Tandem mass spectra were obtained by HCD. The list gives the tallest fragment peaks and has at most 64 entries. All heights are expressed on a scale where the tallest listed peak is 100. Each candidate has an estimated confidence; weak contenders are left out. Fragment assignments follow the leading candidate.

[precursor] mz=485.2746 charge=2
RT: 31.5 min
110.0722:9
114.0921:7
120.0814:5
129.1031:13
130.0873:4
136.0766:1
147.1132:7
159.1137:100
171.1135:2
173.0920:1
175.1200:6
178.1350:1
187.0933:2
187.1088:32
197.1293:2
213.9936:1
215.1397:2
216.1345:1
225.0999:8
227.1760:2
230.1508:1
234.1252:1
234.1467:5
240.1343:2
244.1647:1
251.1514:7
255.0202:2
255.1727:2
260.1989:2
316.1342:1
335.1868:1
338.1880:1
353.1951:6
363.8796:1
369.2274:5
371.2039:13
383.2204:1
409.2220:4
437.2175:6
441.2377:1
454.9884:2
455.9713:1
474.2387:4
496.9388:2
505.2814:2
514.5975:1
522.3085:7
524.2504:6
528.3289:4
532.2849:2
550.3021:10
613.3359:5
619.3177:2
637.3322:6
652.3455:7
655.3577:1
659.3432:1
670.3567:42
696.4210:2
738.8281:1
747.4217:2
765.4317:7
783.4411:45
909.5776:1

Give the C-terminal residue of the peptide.
Lysine (K)

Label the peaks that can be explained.
147.1132 [y1] | 234.1467 [y2] | 371.2039 [y3] | 613.3359 [y5] | 670.3567 [y6] | 783.4411 [y7] | 187.1088 [b2] | 129.1031 [y1-H2O] | 130.0873 [y1-NH3] | 216.1345 [y2-H2O] | 353.1951 [y3-H2O] | 652.3455 [y6-H2O] | 765.4317 [y7-H2O] | 383.2204 [y7-H2O++] | 159.1137 [a2] | 171.1135 [int. LG] | 225.0999 [int. HS] | 251.1514 [int. LH] | 437.2175 [int. GELH] | 110.0722 [imm. H]

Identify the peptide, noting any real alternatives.
SVLGELHSK (firm)

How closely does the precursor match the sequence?
Expected m/z 485.2718; deviation +5.7 ppm.

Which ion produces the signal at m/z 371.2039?
You are looking at y3 at m/z 371.2039, which corresponds to the last 3 residues (HSK), charge 1+.

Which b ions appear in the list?
b2.

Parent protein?
Centromere/kinetochore protein zw10 homolog (ZW10, O43264), residues 232 to 240.